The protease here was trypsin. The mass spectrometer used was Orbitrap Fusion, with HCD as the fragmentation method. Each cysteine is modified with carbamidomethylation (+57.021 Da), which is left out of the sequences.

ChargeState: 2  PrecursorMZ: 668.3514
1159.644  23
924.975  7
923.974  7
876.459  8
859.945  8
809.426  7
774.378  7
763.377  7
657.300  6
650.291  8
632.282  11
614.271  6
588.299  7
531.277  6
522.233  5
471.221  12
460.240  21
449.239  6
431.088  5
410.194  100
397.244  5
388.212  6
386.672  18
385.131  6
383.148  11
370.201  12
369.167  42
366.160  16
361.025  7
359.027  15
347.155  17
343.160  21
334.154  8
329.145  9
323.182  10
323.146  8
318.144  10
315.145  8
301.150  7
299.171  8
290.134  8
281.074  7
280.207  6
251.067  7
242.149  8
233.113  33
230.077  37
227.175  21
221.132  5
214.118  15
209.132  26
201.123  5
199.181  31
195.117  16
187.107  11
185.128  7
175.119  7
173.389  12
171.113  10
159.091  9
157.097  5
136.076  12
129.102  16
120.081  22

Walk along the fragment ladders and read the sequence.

A neutral mass of 1334.688 Da follows from the precursor at m/z 668.3514 with charge 2+.

Reading the y ions from the C-terminus, with water plus a proton (19.018) as the start:
y2 233.113: +214.095 = a gap that could be D + V
y3 290.134: +57.021 = G
y4 347.155: +57.021 = G
y5 460.240: +113.085 = L/I
y6 531.277: +71.037 = A
y7 588.299: +57.022 = G
y8 774.378: +186.079 = W
Remaining mass between the last y ion and MH+: 561.32 = a gap that this step does not resolve

b ladder (N-terminus first), start = proton (1.007):
b2 227.175: +226.168 = perhaps L/I + L/I
b? 876.459: +649.284 = a gap that this step does not resolve

Across the two ladders, b 227.175 to the complement of y 774.378: 335.15 = a gap that this step does not resolve

Together the steps give [226.168 Da][335.15 Da]WGALGG[214.095 Da], with each open stretch written as its mass. Any L could be I.

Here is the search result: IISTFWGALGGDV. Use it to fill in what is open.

226.168 = II (calculated 226.168)
335.15 = STF (calculated 335.148)
214.095 = DV (calculated 214.095)
Whole peptide: calculated 1334.687 Da, measured 1334.688.

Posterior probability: 99%
Annotation: 120.081 = imm F; 159.091 = imm W; 199.181 = a2; 227.175 = b2; 230.077 = internal-GGD; 233.113 = y2; 242.149 = internal-GAL; 290.134 = y3; 299.171 = internal-GALG; 315.145 = internal-WGA; 329.145 = y4-H2O; 343.160 = internal-LGGD; 347.155 = y4; 397.244 = b4-H2O; 449.239 = internal-ISTF; 460.240 = y5; 522.233 = internal-STFW; 531.277 = y6; 588.299 = y7; 774.378 = y8; 876.459 = b8